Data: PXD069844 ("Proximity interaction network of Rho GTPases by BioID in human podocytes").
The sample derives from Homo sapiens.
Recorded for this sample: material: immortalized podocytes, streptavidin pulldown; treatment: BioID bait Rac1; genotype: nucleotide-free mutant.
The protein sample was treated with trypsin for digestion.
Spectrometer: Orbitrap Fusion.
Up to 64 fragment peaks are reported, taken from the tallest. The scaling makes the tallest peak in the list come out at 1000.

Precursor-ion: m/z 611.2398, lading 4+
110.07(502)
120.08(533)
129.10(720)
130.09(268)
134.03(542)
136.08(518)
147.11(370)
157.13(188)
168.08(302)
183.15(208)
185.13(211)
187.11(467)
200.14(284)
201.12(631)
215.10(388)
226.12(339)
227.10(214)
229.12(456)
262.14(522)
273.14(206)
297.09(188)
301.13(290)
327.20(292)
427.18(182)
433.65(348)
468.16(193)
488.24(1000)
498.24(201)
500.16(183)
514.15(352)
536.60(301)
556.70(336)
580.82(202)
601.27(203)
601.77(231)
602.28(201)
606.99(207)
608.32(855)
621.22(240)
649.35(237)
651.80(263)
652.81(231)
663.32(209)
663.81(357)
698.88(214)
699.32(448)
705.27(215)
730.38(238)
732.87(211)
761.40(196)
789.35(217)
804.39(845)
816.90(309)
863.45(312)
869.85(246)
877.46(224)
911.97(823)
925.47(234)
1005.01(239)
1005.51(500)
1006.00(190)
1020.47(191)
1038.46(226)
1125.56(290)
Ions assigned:
110.07: Imm-H
120.08: Imm-F
129.10: y1-H2O
130.09: y1-NH3
136.08: Imm-Y
147.11: y1
262.14: y2
273.14: a2
301.13: b2
433.65: b6^2
488.24: y4
514.15: b7^2
601.27: y9^2
601.77: y9^2 13C
606.99: precursor-NH3^4
621.22: b9^2
651.80: y10^2
699.32: y11-H2O^2
705.27: b5
730.38: y6
877.46: y7
1038.46: y8
Suggested sequence: HYC[+58.0055]GK[+58.0055]C[+58.0055]C[+58.0055]LTYC[+58.0055]FNKPEDK (0.75)
Precursor neutral mass: 2440.930 Da